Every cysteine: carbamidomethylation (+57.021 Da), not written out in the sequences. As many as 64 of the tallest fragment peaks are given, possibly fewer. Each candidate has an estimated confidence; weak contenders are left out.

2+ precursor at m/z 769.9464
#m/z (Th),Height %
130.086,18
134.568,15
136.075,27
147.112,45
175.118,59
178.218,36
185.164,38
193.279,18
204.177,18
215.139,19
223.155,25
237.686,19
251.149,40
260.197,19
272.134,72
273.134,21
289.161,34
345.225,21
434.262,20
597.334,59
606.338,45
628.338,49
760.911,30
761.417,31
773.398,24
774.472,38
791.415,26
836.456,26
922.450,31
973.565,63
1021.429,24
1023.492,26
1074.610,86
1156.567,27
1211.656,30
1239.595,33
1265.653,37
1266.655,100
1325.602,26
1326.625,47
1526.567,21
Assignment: LTLHTAQALGVSSLK
ID confidence: 0.99
Modifications: none | Bonds covered: 9 of 14 | Protein match: Alpha-mannosidase 2x (MAN2A2, P49641) | Taxon: Homo sapiens | Measured neutral mass: 1537.878 Da | Order not shown by the fragments: L1-T2, A6-Q7, L9-V11
Peak identities:
130.086	y1-17
147.112	y1
215.139	b2
260.197	y2
434.262	y4
597.334	y12-18^2
606.338	y12^2
774.472	y8
836.456	b8
973.565	y10
1074.610	y11
1211.656	y12

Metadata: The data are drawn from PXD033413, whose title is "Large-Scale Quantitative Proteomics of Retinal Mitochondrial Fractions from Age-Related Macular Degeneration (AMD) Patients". Organism of origin: Homo sapiens. Sample details: material: retinal pigment epithelium, organelle-enriched fraction; clinical group: no AMD (Minnesota Grading System stage 1). Enzyme: trypsin. Instrument used: Orbitrap Fusion Lumos.